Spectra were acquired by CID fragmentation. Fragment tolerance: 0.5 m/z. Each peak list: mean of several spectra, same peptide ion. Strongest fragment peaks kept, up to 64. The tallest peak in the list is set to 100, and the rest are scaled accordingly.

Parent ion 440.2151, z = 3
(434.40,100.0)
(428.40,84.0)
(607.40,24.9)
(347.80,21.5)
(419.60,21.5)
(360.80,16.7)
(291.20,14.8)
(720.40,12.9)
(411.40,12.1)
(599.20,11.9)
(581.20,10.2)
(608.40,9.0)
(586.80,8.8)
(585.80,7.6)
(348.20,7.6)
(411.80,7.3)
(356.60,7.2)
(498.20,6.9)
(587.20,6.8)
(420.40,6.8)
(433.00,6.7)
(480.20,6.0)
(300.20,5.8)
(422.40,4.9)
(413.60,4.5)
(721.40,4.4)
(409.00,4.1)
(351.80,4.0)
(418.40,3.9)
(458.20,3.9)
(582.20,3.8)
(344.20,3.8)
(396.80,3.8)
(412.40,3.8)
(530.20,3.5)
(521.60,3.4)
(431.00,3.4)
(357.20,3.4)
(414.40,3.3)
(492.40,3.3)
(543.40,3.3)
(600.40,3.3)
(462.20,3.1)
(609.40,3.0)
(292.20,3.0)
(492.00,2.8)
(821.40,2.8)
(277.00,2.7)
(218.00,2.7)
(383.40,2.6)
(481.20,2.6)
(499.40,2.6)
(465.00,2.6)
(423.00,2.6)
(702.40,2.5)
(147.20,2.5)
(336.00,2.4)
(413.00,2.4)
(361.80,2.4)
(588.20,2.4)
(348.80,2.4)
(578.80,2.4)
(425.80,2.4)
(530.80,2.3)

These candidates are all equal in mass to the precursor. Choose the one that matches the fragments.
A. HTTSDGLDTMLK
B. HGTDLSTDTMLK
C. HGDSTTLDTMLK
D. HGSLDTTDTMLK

C, namely HGDSTTLDTMLK. Ion types: b and y; matched: 12 for A, 9 for B, 17 for C and 8 for D.

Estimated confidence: confident, 99%
Peak identities: y1 +K = 147.20 | y4 +TML = 492.40 | y5 +D = 607.40 | y6 +L = 720.40 | y6^2 = 360.80 | y7 +T = 821.40 | y7^2 = 411.40 | b5 = 498.20 | b6 +T = 599.20 | b11^2 = 586.80 | b6-H2O = 581.20 | b6-H2O^2 = 291.20 | b7-H2O^2 = 347.80 | precursor-H2O^3 = 434.40 | b5 iso1 = 499.40 | b6-H2O iso1 = 582.20 | y5 iso1 = 608.40 | y6 iso1 = 721.40